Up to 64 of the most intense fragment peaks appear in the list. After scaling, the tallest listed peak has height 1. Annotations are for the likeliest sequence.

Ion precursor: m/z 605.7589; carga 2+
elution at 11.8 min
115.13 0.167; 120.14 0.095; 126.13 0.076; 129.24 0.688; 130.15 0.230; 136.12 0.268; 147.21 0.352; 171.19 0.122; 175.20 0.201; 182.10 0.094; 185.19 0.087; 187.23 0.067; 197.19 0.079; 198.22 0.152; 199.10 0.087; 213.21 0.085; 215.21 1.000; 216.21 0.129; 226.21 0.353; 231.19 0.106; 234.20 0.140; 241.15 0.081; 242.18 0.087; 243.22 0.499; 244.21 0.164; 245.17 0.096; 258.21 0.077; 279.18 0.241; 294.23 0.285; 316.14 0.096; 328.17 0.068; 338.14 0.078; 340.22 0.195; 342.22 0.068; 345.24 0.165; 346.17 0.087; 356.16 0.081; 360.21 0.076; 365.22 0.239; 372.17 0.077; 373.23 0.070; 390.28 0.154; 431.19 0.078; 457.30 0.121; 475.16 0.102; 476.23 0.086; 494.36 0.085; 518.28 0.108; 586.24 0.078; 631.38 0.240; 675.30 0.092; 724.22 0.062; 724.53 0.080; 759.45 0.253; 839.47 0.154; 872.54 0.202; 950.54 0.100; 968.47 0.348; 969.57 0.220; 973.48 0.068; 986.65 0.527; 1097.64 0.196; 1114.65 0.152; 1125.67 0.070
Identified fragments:
* 147.21 = y1
* 294.23 = y2
* 365.22 = y3
* 494.36 = y4
* 724.53 = y6
* 839.47 = y7
* 968.47 = y8
* 1097.64 = y9
* 243.22 = b2
* 372.17 = b3
* 129.24 = y1-18
* 215.21 = a2
* 120.14 = imm(F)
* 969.57 = y8 13C
Candidate peptides:
1. LEEDDDEAFK (confident)
Formula: C51H75N11O23; Theoretical neutral mass: 1209.5037 Da; Precursor error: -0.4 ppm; Source protein: Large ribosomal subunit protein uL18 (552241, A0A7M7TFV0); Organism: Apis mellifera; Measured neutral mass: 1209.503 Da; Cleavage: one end was not made by the enzyme; Residues whose order the peaks leave open: none

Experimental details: The sample is from Apis mellifera. Hemolymph hemocytes pelleted, washed with EDTA-DPBS or EDTA-ABC, cell-surface shaving with trypsin 1 h at 37°C, supernatant further digested 16 h, Omix tip cleanup; nano LC (uPAC column) on Orbitrap Exploris 240, 60 min DDA shotgun. Protein digestion was performed with trypsin. Acquisition details: instrument Orbitrap Exploris 240, fragmentation HCD. Expect fragment mass errors of up to 0.5 m/z.